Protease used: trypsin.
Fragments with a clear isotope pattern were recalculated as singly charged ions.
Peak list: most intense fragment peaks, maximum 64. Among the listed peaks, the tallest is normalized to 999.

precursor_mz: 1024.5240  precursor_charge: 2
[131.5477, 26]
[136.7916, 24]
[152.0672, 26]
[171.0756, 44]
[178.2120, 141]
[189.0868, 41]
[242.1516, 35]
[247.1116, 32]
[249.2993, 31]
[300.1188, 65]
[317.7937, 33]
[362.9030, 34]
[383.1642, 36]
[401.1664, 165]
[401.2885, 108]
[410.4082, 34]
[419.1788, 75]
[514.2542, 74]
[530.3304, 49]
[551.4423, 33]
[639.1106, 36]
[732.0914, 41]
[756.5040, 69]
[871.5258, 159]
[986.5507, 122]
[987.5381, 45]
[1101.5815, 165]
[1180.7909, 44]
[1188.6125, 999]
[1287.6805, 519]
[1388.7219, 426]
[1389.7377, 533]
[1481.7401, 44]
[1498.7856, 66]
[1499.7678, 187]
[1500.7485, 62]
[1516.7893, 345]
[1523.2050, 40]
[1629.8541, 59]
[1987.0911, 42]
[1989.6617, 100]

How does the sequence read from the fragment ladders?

At charge 2+, a precursor m/z of 1024.5240 gives a neutral mass of 2047.033 Da.

The y ions, taken from the C-terminus, build up from water plus a proton (19.018):
y? 401.2885: +382.2707 = an open gap
y? 530.3304: +129.0419 = E
y? 756.5040: +226.1736 = a gap consistent with L/I + L/I
y? 871.5258: +115.0218 = D
y? 986.5507: +115.0249 = D
y? 1101.5815: +115.0308 = D
y? 1188.6125: +87.0310 = S
y? 1287.6805: +99.0680 = V
y? 1388.7219: +101.0414 = T
y? 1516.7893: +128.0674 = Q
y? 1629.8541: +113.0648 = L/I
MH+ exceeds the last y ion by 418.19, corresponding to an open gap

Here is the b series, read from the N-terminus and starting from a proton (1.007):
b2 189.0868: +188.0795 = perhaps G + M, or S + T (order unknown)
b4 419.1788: +230.0920 = perhaps E + T, or M + V (order unknown)

Putting the steps together: {188.0795}{230.0920}LQTVSDDD{226.1736}E{382.2707}. This is not a full sequence. L is written for L/I.

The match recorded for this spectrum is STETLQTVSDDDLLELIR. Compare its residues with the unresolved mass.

ST weighs 188.080, for the gap of 188.0795.
ET weighs 230.090, for the gap of 230.0920.
LL weighs 226.168, for the gap of 226.1736.
LIR weighs 382.269, for the gap of 382.2707.
Calculated mass 2047.032 Da; observed 2047.033 Da.

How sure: 0.99
Peaks accounted for: 171.0756: b2-H2O, 189.0868: b2, 242.1516: LQ internal, 300.1188: b3-H2O, 401.1664: b4-H2O, 401.2885: y3, 419.1788: b4, 514.2542: b5-H2O, 530.3304: y4, 756.5040: y6, 871.5258: y7, 986.5507: y8, 1101.5815: y9, 1188.6125: y10, 1287.6805: y11, 1388.7219: y12, 1498.7856: y13-H2O, 1499.7678: y13-NH3, 1516.7893: y13, 1629.8541: y14